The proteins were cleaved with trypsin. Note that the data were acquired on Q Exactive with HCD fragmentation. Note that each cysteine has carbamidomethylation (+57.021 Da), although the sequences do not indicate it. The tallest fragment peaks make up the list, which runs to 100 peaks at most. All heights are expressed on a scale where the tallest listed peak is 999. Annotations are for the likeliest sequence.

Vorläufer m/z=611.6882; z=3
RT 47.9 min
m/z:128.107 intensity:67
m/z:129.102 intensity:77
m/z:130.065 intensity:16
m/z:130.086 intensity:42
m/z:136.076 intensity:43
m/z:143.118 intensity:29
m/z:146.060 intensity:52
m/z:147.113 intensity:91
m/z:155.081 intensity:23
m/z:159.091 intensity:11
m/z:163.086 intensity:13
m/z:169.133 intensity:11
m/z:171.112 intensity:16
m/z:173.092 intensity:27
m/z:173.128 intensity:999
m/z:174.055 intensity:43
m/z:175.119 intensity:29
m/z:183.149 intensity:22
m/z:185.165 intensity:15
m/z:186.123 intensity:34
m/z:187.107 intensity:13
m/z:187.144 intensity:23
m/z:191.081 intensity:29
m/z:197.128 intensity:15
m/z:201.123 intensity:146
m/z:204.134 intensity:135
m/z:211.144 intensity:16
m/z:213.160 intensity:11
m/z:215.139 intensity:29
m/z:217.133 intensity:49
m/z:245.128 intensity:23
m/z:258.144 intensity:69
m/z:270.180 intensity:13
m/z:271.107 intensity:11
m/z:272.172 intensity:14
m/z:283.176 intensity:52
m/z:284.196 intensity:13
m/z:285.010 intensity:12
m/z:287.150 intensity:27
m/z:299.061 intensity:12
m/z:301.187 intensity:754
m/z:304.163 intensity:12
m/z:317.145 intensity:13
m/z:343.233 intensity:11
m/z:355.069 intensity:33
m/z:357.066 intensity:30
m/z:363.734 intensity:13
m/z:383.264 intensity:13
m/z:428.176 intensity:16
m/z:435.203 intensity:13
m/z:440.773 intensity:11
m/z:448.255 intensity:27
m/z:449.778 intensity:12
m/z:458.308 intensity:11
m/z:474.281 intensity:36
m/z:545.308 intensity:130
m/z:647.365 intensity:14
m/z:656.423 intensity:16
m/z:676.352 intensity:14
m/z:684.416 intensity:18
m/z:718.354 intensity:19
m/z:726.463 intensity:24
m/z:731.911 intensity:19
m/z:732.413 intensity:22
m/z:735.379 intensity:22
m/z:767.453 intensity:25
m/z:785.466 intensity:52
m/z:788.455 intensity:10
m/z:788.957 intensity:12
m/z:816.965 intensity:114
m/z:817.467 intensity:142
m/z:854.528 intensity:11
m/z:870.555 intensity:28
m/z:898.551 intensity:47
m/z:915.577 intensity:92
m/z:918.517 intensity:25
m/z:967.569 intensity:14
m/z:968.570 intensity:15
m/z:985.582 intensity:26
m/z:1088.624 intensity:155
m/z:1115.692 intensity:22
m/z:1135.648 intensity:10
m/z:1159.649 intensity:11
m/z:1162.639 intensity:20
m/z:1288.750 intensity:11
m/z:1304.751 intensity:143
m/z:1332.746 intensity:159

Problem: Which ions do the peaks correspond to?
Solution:
mz,ion
147.113,y1 +K
204.134,y2 +G
301.187,y3 +P
448.255,y4 +F
545.308,y5 +P
735.379,y6 +W(kyn)
1159.649,y10
731.911,y12^2 +FR
788.455,y13^2 +L
816.965,y14^2 +G
201.123,b2 +SI
258.144,b3 +G
985.582,b9
1288.750,b11 +IW(kyn)
129.102,y1-18
130.086,y1-17
186.123,y2-18
187.107,y2-17
283.176,y3-18
718.354,y6-17
967.569,b9-18
173.128,a2
143.118,internal-IG-28
155.081,internal-PG
171.112,internal-IG
183.149,internal-PI-28
187.144,internal-IT-28
197.128,internal-IT-18
211.144,internal-PI
215.139,internal-IT
217.133,internal-PF-28
245.128,internal-PF
284.196,internal-IGL
304.163,internal-IW(kyn)
435.203,internal-W(kyn)PF
474.281,internal-GLFR
159.091,imm(W)
732.413,y12^2 M+1
788.957,y13^2 M+1
817.467,y14^2 M+1
968.570,b9-18 M+1

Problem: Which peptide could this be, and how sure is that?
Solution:
- SIGLFRPITIW(kyn)PFPGK (confidence 0.90)

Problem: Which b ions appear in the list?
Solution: b2, b3, b9 and b11.